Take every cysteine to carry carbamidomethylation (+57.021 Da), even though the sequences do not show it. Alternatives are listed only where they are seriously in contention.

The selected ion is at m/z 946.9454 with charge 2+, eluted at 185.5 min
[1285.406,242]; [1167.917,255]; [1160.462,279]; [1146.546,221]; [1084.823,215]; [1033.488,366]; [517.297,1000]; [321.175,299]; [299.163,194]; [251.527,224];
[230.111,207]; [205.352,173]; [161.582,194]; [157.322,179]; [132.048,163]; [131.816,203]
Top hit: INDTSDTLDWSQPVSSK (0.60)
Observed mass: 1891.876 Da
Assigned peaks:
- 321.18: y_3 +SSK
- 517.30: y_5 +PV
- 1033.49: y_9

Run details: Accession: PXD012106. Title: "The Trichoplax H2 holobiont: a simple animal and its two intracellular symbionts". This sample is of Trichoplax sp. H2 origin. Experimental condition: material: whole animals. Proteolytic enzyme: trypsin. The measurements used Q Exactive as the mass spectrometer and HCD for fragmentation.